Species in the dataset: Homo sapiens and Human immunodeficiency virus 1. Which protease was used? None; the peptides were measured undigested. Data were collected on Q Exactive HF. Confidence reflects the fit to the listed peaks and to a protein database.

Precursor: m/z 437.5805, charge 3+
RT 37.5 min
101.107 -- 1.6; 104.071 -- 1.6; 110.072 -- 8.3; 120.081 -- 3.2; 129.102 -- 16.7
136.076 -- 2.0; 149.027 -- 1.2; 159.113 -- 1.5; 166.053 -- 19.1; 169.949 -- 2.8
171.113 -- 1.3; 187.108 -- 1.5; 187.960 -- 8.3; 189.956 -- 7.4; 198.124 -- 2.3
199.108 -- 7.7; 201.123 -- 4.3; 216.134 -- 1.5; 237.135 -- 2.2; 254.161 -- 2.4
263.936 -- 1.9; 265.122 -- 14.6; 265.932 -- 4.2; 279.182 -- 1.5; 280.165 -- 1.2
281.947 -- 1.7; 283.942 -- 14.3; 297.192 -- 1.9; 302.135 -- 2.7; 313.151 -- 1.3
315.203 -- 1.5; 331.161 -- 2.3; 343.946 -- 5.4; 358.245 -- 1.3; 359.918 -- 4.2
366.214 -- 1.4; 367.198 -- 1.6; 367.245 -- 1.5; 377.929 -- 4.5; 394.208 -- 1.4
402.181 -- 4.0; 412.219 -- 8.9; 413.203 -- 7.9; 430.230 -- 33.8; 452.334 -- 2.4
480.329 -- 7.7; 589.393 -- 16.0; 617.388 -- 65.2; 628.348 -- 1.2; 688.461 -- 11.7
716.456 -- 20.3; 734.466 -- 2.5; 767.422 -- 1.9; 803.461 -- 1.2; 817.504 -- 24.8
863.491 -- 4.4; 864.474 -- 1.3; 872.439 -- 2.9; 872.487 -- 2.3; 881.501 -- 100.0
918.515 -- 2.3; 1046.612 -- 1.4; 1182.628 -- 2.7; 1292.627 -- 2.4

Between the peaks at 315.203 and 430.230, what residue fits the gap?
The gap amounts to 115.027; the matching residue is aspartate (D) at residue mass 115.027.

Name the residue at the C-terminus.
Residue: methionine (M).

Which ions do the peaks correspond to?
166.05 (y1 +M[Oxidation]) | 265.12 (y2 +V) | 402.18 (y3 +H) | 628.35 (y5 +LI) | 881.50 (y7 +PR) | 1182.63 (y10 +SVD) | 216.13 (b2 +KS) | 315.20 (b3 +V) | 430.23 (b4 +D) | 1046.61 (b9) | 201.12 (y2-CH4SO) | 767.42 (y6-NH3) | 817.50 (y7-CH4SO) | 864.47 (y7-NH3) | 198.12 (b2-H2O) | 199.11 (b2-NH3) | 297.19 (b3-H2O) | 412.22 (b4-H2O) | 413.20 (b4-NH3) | 101.11 (a1) | 159.11 (internal-SV-CO) | 187.11 (internal-SV) | 237.14 (internal-HV) | 254.16 (internal-PR) | 302.14 (internal-SVD) | 367.25 (internal-PRL) | 480.33 (internal-PRLI) | 617.39 (internal-PRLIH) | 716.46 (internal-PRLIHV) | 110.07 (imm(H))

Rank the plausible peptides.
{"KSVDPRLIHVM[Oxidation]": "99%"}